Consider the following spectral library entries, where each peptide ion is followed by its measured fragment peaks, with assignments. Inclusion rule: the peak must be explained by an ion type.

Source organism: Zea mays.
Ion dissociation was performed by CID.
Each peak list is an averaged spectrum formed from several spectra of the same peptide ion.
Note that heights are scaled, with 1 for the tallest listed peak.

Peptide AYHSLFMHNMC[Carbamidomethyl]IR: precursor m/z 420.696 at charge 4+
301.1237/0.126 (int(YH))
348.1825/0.059 (int(SLF))
372.1612/0.124 (b3)
415.6847/0.223 (y6++)
416.1806/0.155 (y6++ iso1)
431.1994/0.123 (y3-NH3)
448.2276/0.205 (y3)
459.1895/0.134 (b4)
481.2036/0.117 (y7++)
485.2411/0.108 (int(HSLF))
554.2599/0.081 (b5-H2O)
554.7378/0.079 (y8++)
579.2650/0.391 (y4)
654.7932/0.117 (y10++)
676.2784/0.135 (y5-NH3)
693.3056/1.000 (y5)
719.3412/0.085 (b6)
813.3399/0.076 (y6-NH3)
830.3609/0.499 (y6)
850.3797/0.059 (b7)
961.4028/0.138 (y7)
1108.4668/0.112 (y8)
Confidence: confident, 99%

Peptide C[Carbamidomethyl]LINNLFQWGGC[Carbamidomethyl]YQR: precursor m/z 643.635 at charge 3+
246.1199/0.128 (a2)
455.1827/0.087 (y7-NH3++)
466.2324/0.077 (y3)
501.2391/0.068 (b4)
587.2959/0.066 (a5)
592.7295/0.029 (y9-NH3++)
593.2327/0.034 (y9-NH3++ iso1)
598.2515/0.065 (b5-NH3)
615.2822/0.437 (b5)
626.2658/0.053 (y4)
683.2796/0.356 (y5)
711.3448/0.215 (b6-NH3)
728.3611/0.160 (b6)
740.3037/1.000 (y6)
858.4122/0.139 (b7-NH3)
875.4274/0.125 (b7)
926.3824/0.492 (y7)
986.4643/0.060 (b8-NH3)
1003.4852/0.081 (b8)
1037.4082/0.131 (y8-NH3)
1038.4270/0.057 (y8-NH3 iso1)
1054.4388/0.159 (y8)
1055.4407/0.193 (y8 iso1)
1201.5168/0.058 (y9)
Confidence: confident, 99%